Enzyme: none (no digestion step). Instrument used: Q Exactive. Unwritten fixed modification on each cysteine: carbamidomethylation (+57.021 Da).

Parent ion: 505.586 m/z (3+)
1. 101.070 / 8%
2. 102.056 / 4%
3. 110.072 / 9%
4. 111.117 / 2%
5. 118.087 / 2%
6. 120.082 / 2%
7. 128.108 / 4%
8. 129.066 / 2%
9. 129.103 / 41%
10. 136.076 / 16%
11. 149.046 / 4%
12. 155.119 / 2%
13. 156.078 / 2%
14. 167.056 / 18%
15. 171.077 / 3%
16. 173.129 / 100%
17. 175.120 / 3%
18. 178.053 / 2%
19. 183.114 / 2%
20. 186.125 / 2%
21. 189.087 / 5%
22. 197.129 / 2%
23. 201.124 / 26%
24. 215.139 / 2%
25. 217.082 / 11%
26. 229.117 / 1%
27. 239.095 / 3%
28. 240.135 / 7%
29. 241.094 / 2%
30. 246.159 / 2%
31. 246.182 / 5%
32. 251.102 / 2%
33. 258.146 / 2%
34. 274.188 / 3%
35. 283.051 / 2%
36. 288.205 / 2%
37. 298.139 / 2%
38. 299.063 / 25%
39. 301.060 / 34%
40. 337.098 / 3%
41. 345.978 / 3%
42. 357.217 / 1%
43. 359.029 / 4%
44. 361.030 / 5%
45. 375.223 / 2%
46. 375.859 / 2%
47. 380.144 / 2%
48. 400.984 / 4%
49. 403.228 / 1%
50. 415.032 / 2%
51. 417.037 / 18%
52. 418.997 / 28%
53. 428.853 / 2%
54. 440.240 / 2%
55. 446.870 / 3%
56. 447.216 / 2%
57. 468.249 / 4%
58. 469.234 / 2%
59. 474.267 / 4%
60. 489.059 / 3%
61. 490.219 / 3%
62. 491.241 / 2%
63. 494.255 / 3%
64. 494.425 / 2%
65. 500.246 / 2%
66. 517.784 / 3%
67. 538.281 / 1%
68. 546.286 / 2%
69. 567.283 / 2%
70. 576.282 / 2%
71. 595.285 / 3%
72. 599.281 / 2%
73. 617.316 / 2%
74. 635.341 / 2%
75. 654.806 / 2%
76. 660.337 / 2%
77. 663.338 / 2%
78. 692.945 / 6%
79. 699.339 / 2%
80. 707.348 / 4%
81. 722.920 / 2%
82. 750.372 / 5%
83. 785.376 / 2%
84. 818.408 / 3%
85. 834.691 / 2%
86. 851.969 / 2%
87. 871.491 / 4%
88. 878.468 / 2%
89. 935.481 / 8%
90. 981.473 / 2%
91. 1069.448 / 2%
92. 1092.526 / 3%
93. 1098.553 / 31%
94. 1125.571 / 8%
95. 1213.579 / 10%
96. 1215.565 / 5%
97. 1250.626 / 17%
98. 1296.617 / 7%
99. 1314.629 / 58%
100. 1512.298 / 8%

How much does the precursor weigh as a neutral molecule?
Multiplying (m/z − 1.00728) by 3 gives a neutral mass of 1513.736 Da.

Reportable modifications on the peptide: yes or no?
Yes. Reportable: oxidation on M10.

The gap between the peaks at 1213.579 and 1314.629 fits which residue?
The two peaks differ by 101.050; this matches threonine (T), residue mass 101.048.

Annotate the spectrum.
118.09 is y1; 246.18 is y2; 375.22 is y3; 635.34 is y5; 750.37 is y6; 878.47 is y7; 935.48 is y8; 468.25 is y8++; 1098.55 is y9; 1213.58 is y10; 1314.63 is y11; 707.35 is y12++; 201.12 is b2; 699.34 is b12++; 357.22 is y3-H2O; 871.49 is y8-CH4SO; 1250.63 is y11-CH4SO; 1296.62 is y11-H2O; 183.11 is b2-H2O; 173.13 is a2; 186.13 is int(GK); 189.09 is int(TD-CO); 217.08 is int(TD); 229.12 is int(DL); 240.14 is int(EK-H2O); 258.15 is int(EK); 380.14 is int(TDY); 102.06 is imm E; 136.08 is imm Y

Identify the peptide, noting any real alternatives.
TVTDYGKDLM(ox)EKV - 99%

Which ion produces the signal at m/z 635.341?
m/z 635.341 is y5: the last 5 residues (LMEKV), charge 1+.